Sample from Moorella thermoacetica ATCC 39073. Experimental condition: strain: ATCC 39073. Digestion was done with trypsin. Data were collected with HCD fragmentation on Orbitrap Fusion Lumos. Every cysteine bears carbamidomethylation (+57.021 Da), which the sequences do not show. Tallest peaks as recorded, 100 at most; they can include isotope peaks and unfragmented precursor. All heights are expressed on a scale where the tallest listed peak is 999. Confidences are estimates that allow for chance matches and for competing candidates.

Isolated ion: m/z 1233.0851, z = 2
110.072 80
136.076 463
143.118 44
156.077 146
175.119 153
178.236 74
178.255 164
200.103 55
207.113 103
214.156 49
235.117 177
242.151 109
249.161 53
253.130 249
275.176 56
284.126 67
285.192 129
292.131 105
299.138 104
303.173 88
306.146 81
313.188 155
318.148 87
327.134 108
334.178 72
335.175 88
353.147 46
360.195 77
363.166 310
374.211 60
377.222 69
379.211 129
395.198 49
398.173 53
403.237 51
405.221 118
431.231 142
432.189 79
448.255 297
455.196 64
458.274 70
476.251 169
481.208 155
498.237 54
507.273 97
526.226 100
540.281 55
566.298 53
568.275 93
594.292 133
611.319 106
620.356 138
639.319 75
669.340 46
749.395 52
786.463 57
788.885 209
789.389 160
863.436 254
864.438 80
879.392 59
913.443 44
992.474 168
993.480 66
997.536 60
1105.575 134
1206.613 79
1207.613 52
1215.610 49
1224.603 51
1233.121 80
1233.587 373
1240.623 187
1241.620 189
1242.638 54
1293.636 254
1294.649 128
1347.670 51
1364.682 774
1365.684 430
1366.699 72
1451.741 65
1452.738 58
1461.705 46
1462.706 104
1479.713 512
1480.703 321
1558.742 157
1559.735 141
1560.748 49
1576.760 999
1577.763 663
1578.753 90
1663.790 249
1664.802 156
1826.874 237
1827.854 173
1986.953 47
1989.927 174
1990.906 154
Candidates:
* YAAGIYYSPDASTLENELQGFR, high, 99%
Formula: C111H161N27O37
Calculated mass: 2464.1547 Da
Explained intensity: 65%
Species: Moorella thermoacetica
Stretches of unproven order: Y1-A3, G20-F21
Peak annotations: Y immonium = 136.076 | y1 = 175.119 | AAG internal = 200.103 | a2 = 207.113 | LQ-CO internal = 214.156 | LQ internal = 242.151 | PDA internal = 284.126 | YY-CO internal = 299.138 | b3 = 306.146 | AAGI internal = 313.188 | YY internal = 327.134 | GIY internal = 334.178 | a4 = 335.175 | b4 = 363.166 | y3 = 379.211 | a5 = 448.255 | b5 = 476.251 | y4 = 507.273 | a6 = 611.319 | y5 = 620.356 | b6 = 639.319 | y6 = 749.395 | y14^2 = 788.885 | y14^2 13C = 789.389 | y7 = 863.436 | y7 13C = 864.438 | y8 = 992.474 | y8 13C = 993.480 | y9 = 1105.575 | y10 = 1206.613 | y10 13C = 1207.613 | y11 = 1293.636 | y11 13C = 1294.649 | y12-NH3 = 1347.670 | y12 = 1364.682 | y12 13C = 1365.684 | y12 13C2 = 1366.699 | y13-H2O = 1461.705 | y13-NH3 = 1462.706 | y13 = 1479.713 | y14-H2O = 1558.742 | y14-H2O 13C = 1559.735 | y14-H2O 13C2 = 1560.748 | y14 = 1576.760 | y14 13C = 1577.763 | y14 13C2 = 1578.753 | y15 = 1663.790 | y15 13C = 1664.802 | y16 = 1826.874 | y17 = 1989.927